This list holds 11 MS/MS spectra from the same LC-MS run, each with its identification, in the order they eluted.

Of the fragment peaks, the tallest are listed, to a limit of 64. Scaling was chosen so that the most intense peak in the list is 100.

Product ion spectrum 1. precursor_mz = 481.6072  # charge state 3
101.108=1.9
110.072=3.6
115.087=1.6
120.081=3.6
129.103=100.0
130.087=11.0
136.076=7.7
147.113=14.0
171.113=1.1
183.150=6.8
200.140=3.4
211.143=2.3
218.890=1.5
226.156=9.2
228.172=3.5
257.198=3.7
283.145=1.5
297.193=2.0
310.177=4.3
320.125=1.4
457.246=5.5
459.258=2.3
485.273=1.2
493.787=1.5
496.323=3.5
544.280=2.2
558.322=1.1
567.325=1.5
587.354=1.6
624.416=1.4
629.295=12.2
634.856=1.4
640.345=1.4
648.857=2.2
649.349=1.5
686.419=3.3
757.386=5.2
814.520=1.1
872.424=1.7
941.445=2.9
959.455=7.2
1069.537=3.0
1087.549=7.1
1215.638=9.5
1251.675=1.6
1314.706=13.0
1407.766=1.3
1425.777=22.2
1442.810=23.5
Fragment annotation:
147.113 → y1 +K
310.177 → y2 +Y
457.246 → y3 +F
629.295 → y5 +GD
757.386 → y6 +K
872.424 → y7 +D
959.455 → y8 +S
1087.549 → y9 +K
544.280 → y9++
1215.638 → y10 +K
1314.706 → y11 +V
228.172 → b2 +KV
686.419 → b6
814.520 → b7 +K
493.787 → b9++ +GD
567.325 → b10++ +F
648.857 → b11++ +Y
129.103 → y1-H2O
130.087 → y1-NH3
941.445 → y8-H2O
1069.537 → y9-H2O
649.349 → y11-NH3++
211.143 → b2-NH3
485.273 → b9-NH3++
558.322 → b10-H2O++
640.345 → b11-NH3++
101.108 → a1
1442.810 → prec
257.198 → int(KK)
320.125 → int(GDF)
459.258 → int(KKSD)
120.081 → imm F
136.076 → imm Y
Matches:
1. KVKKSDKGDFYK (secure)
From protein: Exocyst complex component 1 (EXOC1, Q9NV70)
Location: 54-65
Species: Homo sapiens
Order not shown by the fragments: G8-D9

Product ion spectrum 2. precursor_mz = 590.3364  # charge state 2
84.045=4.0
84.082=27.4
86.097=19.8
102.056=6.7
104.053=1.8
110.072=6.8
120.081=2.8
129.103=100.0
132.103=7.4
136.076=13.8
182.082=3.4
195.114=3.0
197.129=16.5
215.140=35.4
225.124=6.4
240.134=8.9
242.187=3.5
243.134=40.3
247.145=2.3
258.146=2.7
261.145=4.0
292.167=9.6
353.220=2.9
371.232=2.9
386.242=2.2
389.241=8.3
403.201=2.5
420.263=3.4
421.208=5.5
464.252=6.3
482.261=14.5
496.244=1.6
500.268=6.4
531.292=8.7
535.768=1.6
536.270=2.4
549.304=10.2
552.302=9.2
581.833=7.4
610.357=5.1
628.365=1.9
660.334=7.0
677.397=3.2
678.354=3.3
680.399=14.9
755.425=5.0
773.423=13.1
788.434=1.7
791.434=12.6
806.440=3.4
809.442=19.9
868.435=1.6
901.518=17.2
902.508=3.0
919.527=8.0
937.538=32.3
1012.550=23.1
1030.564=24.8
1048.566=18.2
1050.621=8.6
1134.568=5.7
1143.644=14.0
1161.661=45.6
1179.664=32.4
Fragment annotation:
132.103 → y1 +L
261.145 → y2 +E
389.241 → y3 +K
552.302 → y4 +Y
680.399 → y5 +K
809.442 → y6 +E
937.538 → y7 +K
1050.621 → y8 +L
243.134 → b2 +EL
371.232 → b3 +K
500.268 → b4 +E
628.365 → b5 +K
791.434 → b6 +Y
919.527 → b7 +K
1048.566 → b8 +E
225.124 → b2-H2O
353.220 → b3-H2O
482.261 → b4-H2O
610.357 → b5-H2O
773.423 → b6-H2O
901.518 → b7-H2O
902.508 → b7-NH3
1030.564 → b8-H2O
102.056 → a1
215.140 → a2
1179.664 → prec
240.134 → int(KE-H2O)
242.187 → int(LK)
258.146 → int(KE)
292.167 → int(KY)
386.242 → int(KEK)
403.201 → int(EKY-H2O)
420.263 → int(KYK)
421.208 → int(EKY)
549.304 → int(KEKY)
84.045 → imm E-H2O
84.082 → imm K-NH3
86.097 → imm L/I
136.076 → imm Y
Matches:
1. ELKEKYKEL (secure)
From protein: Histone-lysine N-methyltransferase EZH2 (EZH2, Q15910)
Location: 239-247
Species: Homo sapiens
Order not shown by the fragments: none

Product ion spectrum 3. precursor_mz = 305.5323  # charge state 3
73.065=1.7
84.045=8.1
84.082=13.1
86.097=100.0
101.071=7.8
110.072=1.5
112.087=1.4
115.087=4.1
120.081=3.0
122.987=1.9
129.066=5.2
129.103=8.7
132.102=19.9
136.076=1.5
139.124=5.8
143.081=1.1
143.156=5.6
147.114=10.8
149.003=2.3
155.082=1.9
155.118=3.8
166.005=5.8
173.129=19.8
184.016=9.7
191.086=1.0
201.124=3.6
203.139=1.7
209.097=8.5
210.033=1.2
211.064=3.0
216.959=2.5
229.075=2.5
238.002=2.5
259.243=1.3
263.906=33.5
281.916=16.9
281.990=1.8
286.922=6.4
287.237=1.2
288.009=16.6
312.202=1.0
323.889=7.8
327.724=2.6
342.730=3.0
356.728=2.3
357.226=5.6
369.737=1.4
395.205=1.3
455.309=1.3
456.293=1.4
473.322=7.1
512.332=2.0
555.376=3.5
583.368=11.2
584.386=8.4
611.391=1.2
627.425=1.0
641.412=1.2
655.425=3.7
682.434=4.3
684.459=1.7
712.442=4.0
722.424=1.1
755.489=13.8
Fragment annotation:
132.102 → y1 +L
203.139 → y2 +A
201.124 → b2 +TV
357.226 → b3 +R
456.293 → b4 +V
584.386 → b5 +K
641.412 → b6 +G
712.442 → b7 +A
356.728 → b7++
312.202 → b6-H2O++
173.129 → a2
84.082 → imm K-NH3
86.097 → imm L/I
112.087 → imm R-NH3
Matches:
1. TVRVKGAAL (probable)
From protein: Dedicator of cytokinesis protein 1 (DOCK1, Q14185)
Location: 790-798
Species: Homo sapiens
Order not shown by the fragments: T1-V2

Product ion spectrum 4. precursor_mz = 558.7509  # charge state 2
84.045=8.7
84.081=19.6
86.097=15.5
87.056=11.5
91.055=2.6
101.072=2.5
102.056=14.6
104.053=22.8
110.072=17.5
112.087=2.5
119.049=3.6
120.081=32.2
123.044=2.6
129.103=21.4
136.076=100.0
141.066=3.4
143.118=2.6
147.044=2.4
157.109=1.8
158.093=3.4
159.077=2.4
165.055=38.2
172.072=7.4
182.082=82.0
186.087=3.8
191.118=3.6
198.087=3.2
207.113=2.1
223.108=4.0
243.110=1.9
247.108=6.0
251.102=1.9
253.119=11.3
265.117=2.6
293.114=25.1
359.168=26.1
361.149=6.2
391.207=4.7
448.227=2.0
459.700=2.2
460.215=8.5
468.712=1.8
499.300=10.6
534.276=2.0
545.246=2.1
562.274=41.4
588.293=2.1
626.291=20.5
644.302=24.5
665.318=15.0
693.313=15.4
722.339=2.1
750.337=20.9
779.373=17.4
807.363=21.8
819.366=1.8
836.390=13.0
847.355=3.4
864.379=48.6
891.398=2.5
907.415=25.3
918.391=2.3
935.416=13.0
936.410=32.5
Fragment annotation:
182.082 → y1 +Y
253.119 → y2 +A
391.207 → b3 +RAY
448.227 → b4 +G
562.274 → b5 +N
693.313 → b6 +M
750.337 → b7 +G
864.379 → b8 +N
935.416 → b9 +A
545.246 → b5-NH3
847.355 → b8-NH3
918.391 → b9-NH3
459.700 → b9-NH3++
534.276 → a5
665.318 → a6
722.339 → a7
907.415 → a9
158.093 → int(NA-CO)
172.072 → int(GN)
186.087 → int(NA)
243.110 → int(GNA)
87.056 → imm N
104.053 → imm M
112.087 → imm R-NH3
136.076 → imm Y
Matches:
1. RAYGNMGNAY (secure)
From protein: Tetratricopeptide repeat protein 28 (TTC28, Q96AY4)
Location: 515-524
Species: Homo sapiens
Order not shown by the fragments: R1-Y3

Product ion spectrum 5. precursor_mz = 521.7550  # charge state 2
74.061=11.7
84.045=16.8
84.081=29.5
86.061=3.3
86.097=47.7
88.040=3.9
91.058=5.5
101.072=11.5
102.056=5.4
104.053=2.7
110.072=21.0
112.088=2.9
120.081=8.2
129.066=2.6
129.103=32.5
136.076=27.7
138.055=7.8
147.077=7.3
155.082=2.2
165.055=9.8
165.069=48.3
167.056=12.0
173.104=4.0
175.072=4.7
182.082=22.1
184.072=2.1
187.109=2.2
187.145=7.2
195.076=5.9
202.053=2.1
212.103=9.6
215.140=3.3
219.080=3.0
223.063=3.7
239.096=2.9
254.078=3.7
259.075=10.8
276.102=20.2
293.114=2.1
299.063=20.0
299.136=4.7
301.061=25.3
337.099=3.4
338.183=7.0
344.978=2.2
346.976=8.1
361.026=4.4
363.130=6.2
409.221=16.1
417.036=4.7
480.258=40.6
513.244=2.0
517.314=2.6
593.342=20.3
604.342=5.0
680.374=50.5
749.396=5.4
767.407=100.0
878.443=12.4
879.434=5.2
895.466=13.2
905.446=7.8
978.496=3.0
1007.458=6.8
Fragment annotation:
182.082 → y1 +Y
338.183 → y2 +R
409.221 → y3 +A
480.258 → y4 +A
593.342 → y5 +L
680.374 → y6 +S
767.407 → y7 +S
895.466 → y8 +Q
276.102 → b2 +M(ox)Q
363.130 → b3 +S
749.396 → y7-H2O
878.443 → y8-NH3
212.103 → b2-CH4SO
259.075 → b2-NH3
299.136 → b3-CH4SO
513.244 → prec-NH3++
147.077 → int(SS-CO)
175.072 → int(SS)
84.045 → imm Q-NH3
86.097 → imm L/I
101.072 → imm Q
104.053 → imm M
112.088 → imm R-NH3
136.076 → imm Y
Matches:
1. M(ox)QSSLAARY (secure)
From protein: Neuron navigator 3 (NAV3, Q8IVL0)
Location: 221-229
Species: Homo sapiens
Order not shown by the fragments: none

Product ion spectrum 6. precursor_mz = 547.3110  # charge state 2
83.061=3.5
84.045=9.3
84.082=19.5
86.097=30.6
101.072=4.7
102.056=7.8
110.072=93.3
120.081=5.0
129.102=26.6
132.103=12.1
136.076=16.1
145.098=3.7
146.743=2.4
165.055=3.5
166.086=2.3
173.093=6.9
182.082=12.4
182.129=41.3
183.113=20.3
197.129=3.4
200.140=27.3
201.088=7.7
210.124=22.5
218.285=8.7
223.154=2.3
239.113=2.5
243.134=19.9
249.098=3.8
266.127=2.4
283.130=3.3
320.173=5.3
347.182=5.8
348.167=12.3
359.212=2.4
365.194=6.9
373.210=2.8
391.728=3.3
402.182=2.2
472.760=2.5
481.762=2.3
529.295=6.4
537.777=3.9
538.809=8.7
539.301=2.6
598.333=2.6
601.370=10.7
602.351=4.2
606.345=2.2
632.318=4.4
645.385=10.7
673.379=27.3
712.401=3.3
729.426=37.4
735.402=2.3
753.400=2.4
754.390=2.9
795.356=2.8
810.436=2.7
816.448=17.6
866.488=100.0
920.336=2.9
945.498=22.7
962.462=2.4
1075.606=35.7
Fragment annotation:
132.103 → y1 +L
601.370 → y5
729.426 → y6 +Q
866.488 → y7 +H
365.194 → b3 +QVH
481.762 → b8++
243.134 → y2-H2O
712.401 → y6-NH3
210.124 → b2-H2O
347.182 → b3-H2O
348.167 → b3-NH3
373.210 → b6-NH3++
816.448 → b7-NH3
945.498 → b8-NH3
472.760 → b8-H2O++
101.072 → a1
200.140 → a2
173.093 → int(AE-CO)
201.088 → int(AE)
266.127 → int(HQ)
84.045 → imm E-H2O
86.097 → imm L/I
102.056 → imm E
110.072 → imm H
Matches:
1. QVHQRIAEL (secure)
From protein: E1A-binding protein p400 (EP400, Q96L91)
Location: 780-788
Species: Homo sapiens
Order not shown by the fragments: Q1-V2, R5-E8

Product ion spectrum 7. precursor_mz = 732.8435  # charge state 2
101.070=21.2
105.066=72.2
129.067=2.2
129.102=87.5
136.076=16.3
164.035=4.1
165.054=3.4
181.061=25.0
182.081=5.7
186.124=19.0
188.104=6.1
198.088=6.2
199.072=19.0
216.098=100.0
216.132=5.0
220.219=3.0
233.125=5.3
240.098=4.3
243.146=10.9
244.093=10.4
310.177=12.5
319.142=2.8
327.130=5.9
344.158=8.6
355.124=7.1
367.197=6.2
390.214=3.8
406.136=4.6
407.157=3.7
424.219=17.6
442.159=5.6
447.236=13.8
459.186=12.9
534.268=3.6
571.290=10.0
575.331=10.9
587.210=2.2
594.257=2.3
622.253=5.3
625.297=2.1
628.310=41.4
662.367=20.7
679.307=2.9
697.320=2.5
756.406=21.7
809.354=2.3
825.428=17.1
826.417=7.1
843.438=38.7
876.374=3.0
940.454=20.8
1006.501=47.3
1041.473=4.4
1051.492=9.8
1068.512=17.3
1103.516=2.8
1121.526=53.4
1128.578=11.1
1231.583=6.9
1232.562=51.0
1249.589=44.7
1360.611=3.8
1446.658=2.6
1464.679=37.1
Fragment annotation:
182.081 → y1 +Y
310.177 → y2 +K
367.197 → y3 +G
424.219 → y4 +G
571.290 → y5 +F
628.310 → y6 +G
756.406 → y7 +K
843.438 → y8 +S
1006.501 → y9 +Y
1121.526 → y10 +D
1249.589 → y11 +Q
625.297 → y11++
216.098 → b2 +SQ
344.158 → b3 +Q
459.186 → b4 +D
622.253 → b5 +Y
1041.473 → b9
825.428 → y8-H2O
826.417 → y8-NH3
1103.516 → y10-H2O
1231.583 → y11-H2O
1232.562 → y11-NH3
1360.611 → y12-NH3
198.088 → b2-H2O
199.072 → b2-NH3
327.130 → b3-NH3
442.159 → b4-NH3
188.104 → a2
594.257 → a5
1464.679 → prec
186.124 → int(KG)
243.146 → int(GGK)
244.093 → int(QD)
319.142 → int(GFGG)
390.214 → int(KGFG)
407.157 → int(QDY)
101.070 → imm Q
136.076 → imm Y
Matches:
1. SQQDYSKGFGGKY (secure)
From protein: Src substrate cortactin (CTTN, Q14247)
Location: 298-310
Species: Homo sapiens
Order not shown by the fragments: S1-Q2

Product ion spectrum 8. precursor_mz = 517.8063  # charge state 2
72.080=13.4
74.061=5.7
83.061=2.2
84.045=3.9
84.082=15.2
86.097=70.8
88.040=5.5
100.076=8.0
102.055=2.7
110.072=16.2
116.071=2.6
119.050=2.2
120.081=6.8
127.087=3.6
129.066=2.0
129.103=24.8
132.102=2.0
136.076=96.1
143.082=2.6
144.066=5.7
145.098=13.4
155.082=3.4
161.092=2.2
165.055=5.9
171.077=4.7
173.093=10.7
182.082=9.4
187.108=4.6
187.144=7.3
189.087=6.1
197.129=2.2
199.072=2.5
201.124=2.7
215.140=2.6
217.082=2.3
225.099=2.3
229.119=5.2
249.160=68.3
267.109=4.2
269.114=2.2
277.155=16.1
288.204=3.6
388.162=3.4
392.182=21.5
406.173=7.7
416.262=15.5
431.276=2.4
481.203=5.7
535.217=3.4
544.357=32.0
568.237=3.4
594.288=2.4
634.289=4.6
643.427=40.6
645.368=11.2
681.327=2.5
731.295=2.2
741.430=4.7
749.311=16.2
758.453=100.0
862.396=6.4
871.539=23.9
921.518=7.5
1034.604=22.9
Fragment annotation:
132.102 → y1 +L
288.204 → y2 +R
416.262 → y3 +Q
544.357 → y4 +K
643.427 → y5 +V
758.453 → y6 +D
871.539 → y7 +L
277.155 → b2 +YL
392.182 → b3 +D
741.430 → y6-NH3
249.160 → a2
1034.604 → prec
201.124 → int(LD-CO)
229.119 → int(LD)
72.080 → imm V
84.045 → imm Q-NH3
84.082 → imm K-NH3
86.097 → imm L/I
88.040 → imm D
136.076 → imm Y
Matches:
1. YLDVKQRL (secure)
From protein: ATP-binding cassette sub-family E member 1 (ABCE1, P61221)
Location: 246-253
Species: Homo sapiens
Order not shown by the fragments: none

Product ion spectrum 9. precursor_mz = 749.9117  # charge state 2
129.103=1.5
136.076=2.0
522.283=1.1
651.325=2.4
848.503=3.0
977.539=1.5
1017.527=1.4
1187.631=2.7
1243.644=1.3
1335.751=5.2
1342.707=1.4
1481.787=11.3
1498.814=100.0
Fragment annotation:
848.503 → y7
977.539 → y8 +E
1243.644 → y10 +HE
1342.707 → y11 +V
522.283 → b4
651.325 → b5 +E
1017.527 → b8-NH3
1187.631 → b10-NH3
1498.814 → prec
136.076 → imm Y
Matches:
1. RVHEELRNLGLY (probable)
From protein: Neutral alpha-glucosidase AB (GANAB, Q14697)
Location: 478-489
Species: Homo sapiens
Order not shown by the fragments: H3-E4, L6-Y12

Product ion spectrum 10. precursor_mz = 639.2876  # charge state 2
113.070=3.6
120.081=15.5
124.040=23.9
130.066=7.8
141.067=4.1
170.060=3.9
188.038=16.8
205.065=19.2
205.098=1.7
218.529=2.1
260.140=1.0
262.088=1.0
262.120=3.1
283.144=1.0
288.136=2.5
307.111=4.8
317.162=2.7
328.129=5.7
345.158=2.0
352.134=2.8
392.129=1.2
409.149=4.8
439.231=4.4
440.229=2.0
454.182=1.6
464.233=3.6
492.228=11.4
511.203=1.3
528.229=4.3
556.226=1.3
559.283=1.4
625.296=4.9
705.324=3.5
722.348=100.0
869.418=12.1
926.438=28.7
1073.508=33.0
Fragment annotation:
439.231 → y3 +RTY
625.296 → y5 +GE
722.348 → y6 +P
869.418 → y7 +F
926.438 → y8 +G
1073.508 → y9 +F
205.065 → b2 +GM(ox)
352.134 → b3 +F
556.226 → b5 +GF
705.324 → y6-NH3
141.067 → b2-CH4SO
288.136 → b3-CH4SO
345.158 → b4-CH4SO
492.228 → b5-CH4SO
528.229 → a5
205.098 → int(FG)
440.229 → int(PGER)
120.081 → imm F
Matches:
1. GM(ox)FGFPGERTY (secure)
From protein: Lysyl oxidase homolog 2 (LOXL2, Q9Y4K0)
Location: 232-242
Species: Homo sapiens
Order not shown by the fragments: G1-M2, G7-E8, R9-Y11

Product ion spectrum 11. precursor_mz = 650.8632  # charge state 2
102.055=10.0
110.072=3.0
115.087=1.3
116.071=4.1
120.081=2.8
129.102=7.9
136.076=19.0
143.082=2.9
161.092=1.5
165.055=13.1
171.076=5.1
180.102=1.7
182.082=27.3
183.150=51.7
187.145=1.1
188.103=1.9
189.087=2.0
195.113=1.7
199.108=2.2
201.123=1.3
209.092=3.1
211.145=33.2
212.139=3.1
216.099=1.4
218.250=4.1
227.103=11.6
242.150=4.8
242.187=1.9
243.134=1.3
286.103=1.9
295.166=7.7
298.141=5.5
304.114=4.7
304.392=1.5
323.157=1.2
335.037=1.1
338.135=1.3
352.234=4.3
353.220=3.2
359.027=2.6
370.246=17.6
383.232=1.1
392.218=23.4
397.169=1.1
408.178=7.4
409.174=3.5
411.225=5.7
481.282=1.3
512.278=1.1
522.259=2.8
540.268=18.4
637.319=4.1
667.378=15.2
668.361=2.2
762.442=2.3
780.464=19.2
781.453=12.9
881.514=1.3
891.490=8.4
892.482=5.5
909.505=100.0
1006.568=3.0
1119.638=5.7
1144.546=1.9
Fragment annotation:
182.082 → y1 +Y
295.166 → y2 +I
392.218 → y3 +P
242.187 → b2 +KL
370.246 → b3 +Q
667.378 → b6 +PEA
780.464 → b7 +L
909.505 → b8 +E
1006.568 → b9 +P
1119.638 → b10 +I
352.234 → b3-H2O
353.220 → b3-NH3
891.490 → b8-H2O
892.482 → b8-NH3
881.514 → a8
183.150 → int(PI-CO)
199.108 → int(PE-CO)
209.092 → int(PE-H2O)
211.145 → int(PI)
227.103 → int(PE)
242.150 → int(LQ)
243.134 → int(LE)
298.141 → int(PEA)
411.225 → int(PEAL)
540.268 → int(PEALE)
637.319 → int(PEALEP)
102.055 → imm E
136.076 → imm Y
Matches:
1. KLQPEALEPIY (secure)
From protein: AP-5 complex subunit beta-1 (AP5B1, Q2VPB7)
Location: 681-691
Species: Homo sapiens
Order not shown by the fragments: K1-L2, P4-A6

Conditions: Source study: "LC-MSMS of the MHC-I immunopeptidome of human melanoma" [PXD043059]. The biological source of the sample is Homo sapiens. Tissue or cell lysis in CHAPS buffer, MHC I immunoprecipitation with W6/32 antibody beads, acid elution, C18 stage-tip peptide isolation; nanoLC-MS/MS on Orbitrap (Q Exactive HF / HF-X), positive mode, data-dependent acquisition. Experimental condition: extract: MHC class I immunoprecipitated peptides. Which protease was used? None; the peptides were measured undigested.